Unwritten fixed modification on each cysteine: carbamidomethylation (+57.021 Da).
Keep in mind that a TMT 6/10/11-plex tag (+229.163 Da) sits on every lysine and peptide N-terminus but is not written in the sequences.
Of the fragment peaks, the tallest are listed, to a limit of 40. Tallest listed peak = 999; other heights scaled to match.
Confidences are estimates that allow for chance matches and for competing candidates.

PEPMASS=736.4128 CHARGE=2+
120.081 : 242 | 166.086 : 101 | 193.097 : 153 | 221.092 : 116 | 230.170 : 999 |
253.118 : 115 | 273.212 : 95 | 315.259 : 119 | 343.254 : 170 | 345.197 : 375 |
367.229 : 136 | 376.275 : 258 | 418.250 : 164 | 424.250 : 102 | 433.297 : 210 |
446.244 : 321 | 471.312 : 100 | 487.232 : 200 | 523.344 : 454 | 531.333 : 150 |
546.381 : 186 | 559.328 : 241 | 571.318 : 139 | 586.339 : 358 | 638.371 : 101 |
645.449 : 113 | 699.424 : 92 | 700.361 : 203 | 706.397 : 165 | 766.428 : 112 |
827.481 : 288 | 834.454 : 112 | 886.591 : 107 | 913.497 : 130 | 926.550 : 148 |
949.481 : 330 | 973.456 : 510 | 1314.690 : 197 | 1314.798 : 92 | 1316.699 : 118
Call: DTLFQDFK (prob. 0.99)
PTMs: only the fixed ones
Elemental formula: C63[13C]8H108N12[15N]2O19
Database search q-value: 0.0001
From protein: Unconventional myosin-Id (Myo1d, Q5SYD0)
Organism: Mus musculus
Residues whose order the peaks leave open: none
Fragment ions: imm F at 120.08, tag ion at 230.17, b1 at 345.20, y1 at 376.28, a2 at 418.25, b2 at 446.24, y2 at 523.34, a3 at 531.33, b3 at 559.33, y3 at 638.37, b4 at 706.40, y4 at 766.43, b5 at 834.45, y5 at 913.50, b6 at 949.48

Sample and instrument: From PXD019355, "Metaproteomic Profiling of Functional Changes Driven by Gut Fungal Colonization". Taxon: Mus musculus. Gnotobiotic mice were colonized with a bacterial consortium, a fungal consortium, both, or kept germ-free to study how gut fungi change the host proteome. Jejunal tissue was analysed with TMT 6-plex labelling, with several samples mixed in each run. The sample: material: jejunal tissue. The digesting enzyme was trypsin. Run on Orbitrap Fusion Lumos, fragmented with HCD.